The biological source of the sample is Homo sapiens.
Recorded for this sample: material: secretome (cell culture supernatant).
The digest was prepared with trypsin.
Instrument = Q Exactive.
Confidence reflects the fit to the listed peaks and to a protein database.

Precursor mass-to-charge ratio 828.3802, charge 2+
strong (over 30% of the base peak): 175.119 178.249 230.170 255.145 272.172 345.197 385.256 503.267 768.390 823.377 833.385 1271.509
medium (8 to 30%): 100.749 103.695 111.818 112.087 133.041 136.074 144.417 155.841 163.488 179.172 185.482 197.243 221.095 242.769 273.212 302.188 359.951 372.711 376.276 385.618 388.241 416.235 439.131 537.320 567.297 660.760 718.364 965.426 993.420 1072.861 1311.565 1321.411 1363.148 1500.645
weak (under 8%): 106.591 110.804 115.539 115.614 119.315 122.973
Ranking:
1) (+229.16)-DASSQDC(+57.02)YDIPR, 99%
Modifications: a TMT 6/10/11-plex tag on the N-terminus and carbamidomethylation on C7
Formula: C65[13C]4H107N18[15N]O26S
Theoretical neutral mass: 1654.7460 Da
Precursor mass error: -0.1 ppm
Share of listed intensity explained: 65%
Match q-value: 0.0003
Measured neutral mass: 1654.746 Da
Residues whose order the peaks leave open: S4-Q5, Y8-D9
Peak identities: 112.09: immonium R-NH3 | 133.04: immonium C(cam) | 136.07: immonium Y | 175.12: y1+ | 230.17: whole tag | 255.15: y2-NH3+ | 272.17: y2+ | 345.20: b1+ | 385.26: y3+ | 388.24: a2+ | 416.24: b2+ | 439.13: internal DC(+57.02)Y | 503.27: b3+ | 718.36: b5+ | 823.38: y6+ | 833.39: b6+ | 965.43: a7+ | 993.42: b7+ | 1271.51: b9+ | 1311.57: y11+